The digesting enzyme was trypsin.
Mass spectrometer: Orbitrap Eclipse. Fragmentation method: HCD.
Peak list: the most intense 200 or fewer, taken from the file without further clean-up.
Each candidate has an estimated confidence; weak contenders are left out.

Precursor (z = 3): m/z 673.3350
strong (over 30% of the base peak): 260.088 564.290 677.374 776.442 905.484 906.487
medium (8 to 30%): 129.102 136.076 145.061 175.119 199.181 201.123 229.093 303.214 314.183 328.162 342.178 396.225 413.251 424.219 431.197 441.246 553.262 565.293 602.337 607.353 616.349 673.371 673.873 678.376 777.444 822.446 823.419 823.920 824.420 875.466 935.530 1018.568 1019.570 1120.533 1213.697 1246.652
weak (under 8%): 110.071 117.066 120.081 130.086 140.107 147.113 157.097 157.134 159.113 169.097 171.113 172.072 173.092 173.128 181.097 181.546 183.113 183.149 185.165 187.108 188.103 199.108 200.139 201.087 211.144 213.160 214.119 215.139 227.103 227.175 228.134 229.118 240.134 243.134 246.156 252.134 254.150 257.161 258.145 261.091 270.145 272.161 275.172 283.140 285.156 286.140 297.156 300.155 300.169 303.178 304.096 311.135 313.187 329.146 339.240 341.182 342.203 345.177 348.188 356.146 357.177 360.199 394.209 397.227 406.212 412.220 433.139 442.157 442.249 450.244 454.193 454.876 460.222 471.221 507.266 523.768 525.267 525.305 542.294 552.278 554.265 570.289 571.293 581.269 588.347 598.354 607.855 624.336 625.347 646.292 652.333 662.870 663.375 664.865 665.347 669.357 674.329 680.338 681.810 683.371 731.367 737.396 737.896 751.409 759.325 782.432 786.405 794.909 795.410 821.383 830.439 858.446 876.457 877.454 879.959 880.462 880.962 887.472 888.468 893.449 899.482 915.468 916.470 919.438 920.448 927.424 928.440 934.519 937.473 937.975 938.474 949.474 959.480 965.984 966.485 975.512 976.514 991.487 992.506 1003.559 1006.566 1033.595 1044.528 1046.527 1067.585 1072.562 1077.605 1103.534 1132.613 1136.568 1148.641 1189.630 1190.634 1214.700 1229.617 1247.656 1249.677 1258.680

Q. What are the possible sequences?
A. SGDLGDMEPLKGTTPLMQK (very high)

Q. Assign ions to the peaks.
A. b3 = 260.088, y15²⁺ = 823.419, y15²⁺ isotope = 823.920, y1-H2O = 129.102, y15²⁺ 2nd isotope = 824.420, y11²⁺ = 607.353, y8 = 875.466, b2 = 145.061, y11 = 1213.697, y5 = 616.349, y16²⁺ isotope = 880.462, y11²⁺ isotope = 607.855, y13²⁺ isotope = 737.896, y13²⁺ = 737.396, y1 = 147.113, b3 isotope = 261.091, y11 isotope = 1214.700, y16²⁺ = 879.959, y2-NH3 = 258.145, y3 = 406.212, y14²⁺ isotope = 795.410, y2 = 275.172, y16²⁺ 2nd isotope = 880.962, y2-H2O = 257.161, y9 = 1003.559, y14²⁺ = 794.909, y17²⁺ = 937.473, a2 = 117.066, y1-NH3 = 130.086, y8-NH3 = 858.446, y18²⁺ = 965.984, y12-H2O²⁺ = 662.870, y17²⁺ 2nd isotope = 938.474, y17²⁺ isotope = 937.975, y18²⁺ isotope = 966.485, y12-H2O²⁺ isotope = 663.375
Probable co-eluting peptide: VGGNIEVLGFNAR, 2+, precursor 673.37. Ions: b2 = 157.097, y1 = 175.119, b3 = 214.119, y2 = 246.156, b4 = 328.162, y3 = 360.199, b5 = 441.246, y4 = 507.266, y5 = 564.290, b6 = 570.289, b7 = 669.357, y6 = 677.374, y7 = 776.442, y8 = 905.484, y9 = 1018.568, y10 = 1132.613, y11 = 1189.630, y12 = 1246.652